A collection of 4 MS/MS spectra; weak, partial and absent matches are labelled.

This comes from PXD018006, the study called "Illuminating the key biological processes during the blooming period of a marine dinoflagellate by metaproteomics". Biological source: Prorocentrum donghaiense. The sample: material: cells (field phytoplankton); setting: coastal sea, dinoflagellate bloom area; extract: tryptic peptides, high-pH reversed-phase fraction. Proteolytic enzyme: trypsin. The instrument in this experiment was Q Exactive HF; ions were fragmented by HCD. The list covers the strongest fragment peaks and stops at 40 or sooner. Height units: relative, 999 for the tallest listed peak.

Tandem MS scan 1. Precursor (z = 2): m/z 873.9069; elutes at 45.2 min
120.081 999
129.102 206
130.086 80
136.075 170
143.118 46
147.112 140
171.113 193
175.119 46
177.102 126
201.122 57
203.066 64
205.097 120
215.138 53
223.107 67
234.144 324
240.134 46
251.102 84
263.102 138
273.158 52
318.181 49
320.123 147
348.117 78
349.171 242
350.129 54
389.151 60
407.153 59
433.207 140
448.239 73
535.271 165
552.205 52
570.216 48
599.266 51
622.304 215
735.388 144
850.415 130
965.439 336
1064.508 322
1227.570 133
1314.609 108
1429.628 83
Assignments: {"y1+": 147.112, "y2+": 234.144, "y3+": 349.171, "y4+": 448.239, "y5+": 535.271, "y6+": 622.304, "y7+": 735.388, "y8+": 850.415, "y9+": 965.439, "y10+": 1064.508, "y11+": 1227.570, "y12+": 1314.609, "y13+": 1429.628, "b2+": 171.113, "b3+": 318.181, "b4+": 433.207, "y1-H2O+": 129.102, "y1-NH3+": 130.086, "a2+": 143.118, "internal GF-CO": 177.102, "internal LS": 201.122, "internal DS": 203.066, "internal GF": 205.097, "internal SY-CO": 223.107, "internal SY": 251.102, "internal FD": 263.102, "internal GFD": 320.123, "internal GFDS": 407.153, "imm F": 120.081, "imm Y": 136.075}
Putative peptide: IGFDSYVDDLSSVDSK (fair, 75%)

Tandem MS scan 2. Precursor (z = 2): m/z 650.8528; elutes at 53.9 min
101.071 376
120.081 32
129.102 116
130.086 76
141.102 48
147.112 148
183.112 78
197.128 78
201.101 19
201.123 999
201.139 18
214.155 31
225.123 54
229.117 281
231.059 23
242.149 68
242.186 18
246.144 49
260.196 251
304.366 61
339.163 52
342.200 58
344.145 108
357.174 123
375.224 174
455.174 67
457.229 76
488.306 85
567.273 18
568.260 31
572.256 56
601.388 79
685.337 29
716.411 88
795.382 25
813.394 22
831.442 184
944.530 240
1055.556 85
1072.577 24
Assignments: {"y1+": 147.112, "y2+": 260.196, "y3+": 375.224, "y4+": 488.306, "y5+": 601.388, "y6+": 716.411, "y7+": 831.442, "y8+": 944.530, "y9+": 1072.577, "b2+": 229.117, "b3+": 357.174, "b7+": 813.394, "y1-H2O+": 129.102, "y1-NH3+": 130.086, "y2-H2O+": 242.186, "y9-NH3+": 1055.556, "b3-H2O+": 339.163, "b5-H2O+": 567.273, "b5-NH3+": 568.260, "b7-H2O+": 795.382, "a2+": 201.123, "internal LQ-CO": 214.155, "internal DD": 231.059, "internal LQ": 242.149, "internal DLL": 342.200, "internal LDD": 344.145, "internal LDDL": 457.229, "imm Q": 101.071}
Putative peptide: DLQLDDLLDLK (fair, 75%)

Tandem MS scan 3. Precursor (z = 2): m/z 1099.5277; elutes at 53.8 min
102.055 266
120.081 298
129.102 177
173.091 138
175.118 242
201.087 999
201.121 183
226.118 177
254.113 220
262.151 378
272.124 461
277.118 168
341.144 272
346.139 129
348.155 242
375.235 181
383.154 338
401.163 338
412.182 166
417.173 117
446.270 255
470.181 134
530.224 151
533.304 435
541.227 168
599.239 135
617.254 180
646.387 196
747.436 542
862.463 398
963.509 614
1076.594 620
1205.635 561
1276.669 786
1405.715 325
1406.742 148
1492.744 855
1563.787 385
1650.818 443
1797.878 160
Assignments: {"y1+": 175.118, "y2+": 262.151, "y3+": 375.235, "y4+": 446.270, "y5+": 533.304, "y6+": 646.387, "y7+": 747.436, "y8+": 862.463, "y9+": 963.509, "y10+": 1076.594, "y11+": 1205.635, "y12+": 1276.669, "y13+": 1405.715, "y14+": 1492.744, "y15+": 1563.787, "y16+": 1650.818, "y17+": 1797.878, "b2+": 201.087, "b3+": 272.124, "b4+": 401.163, "b3-H2O+": 254.113, "b4-H2O+": 383.154, "b5-H2O+": 530.224, "b6-H2O+": 617.254, "a1+": 102.055, "a2+": 173.091, "internal EF": 277.118, "internal AEF": 348.155, "imm F": 120.081}
Putative peptide: EAAEFSASEAELTDTLSALSR (fair, 75%)

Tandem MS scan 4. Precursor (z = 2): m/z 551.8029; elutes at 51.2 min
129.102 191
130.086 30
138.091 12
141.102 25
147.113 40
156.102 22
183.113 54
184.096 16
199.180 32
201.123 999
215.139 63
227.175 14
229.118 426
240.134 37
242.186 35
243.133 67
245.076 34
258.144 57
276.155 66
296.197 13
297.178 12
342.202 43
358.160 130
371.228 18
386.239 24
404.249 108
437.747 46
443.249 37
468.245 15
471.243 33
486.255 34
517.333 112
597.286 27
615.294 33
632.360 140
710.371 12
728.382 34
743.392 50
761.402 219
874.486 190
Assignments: {"y1+": 147.113, "y2+": 276.155, "y3+": 404.249, "y4+": 517.333, "y5+": 632.360, "y6+": 761.402, "y7+": 874.486, "y7++": 437.747, "b2+": 229.118, "b3+": 342.202, "b4+": 471.243, "y1-H2O+": 129.102, "y1-NH3+": 130.086, "y2-H2O+": 258.144, "y3-H2O+": 386.239, "y6-H2O+": 743.392, "a2+": 201.123, "a4+": 443.249, "internal LL-CO": 199.180, "internal LE-CO": 215.139, "internal LL": 227.175, "internal LK": 242.186, "internal LE": 243.133, "internal ED": 245.076, "internal LED": 358.160, "internal LKE": 371.228, "internal EDLK": 486.255}
Putative peptide: DLLEDLKEK (tentative, 50%); or DLLEDIKEK (tentative, 50%)
Leucine and isoleucine cannot be told apart here.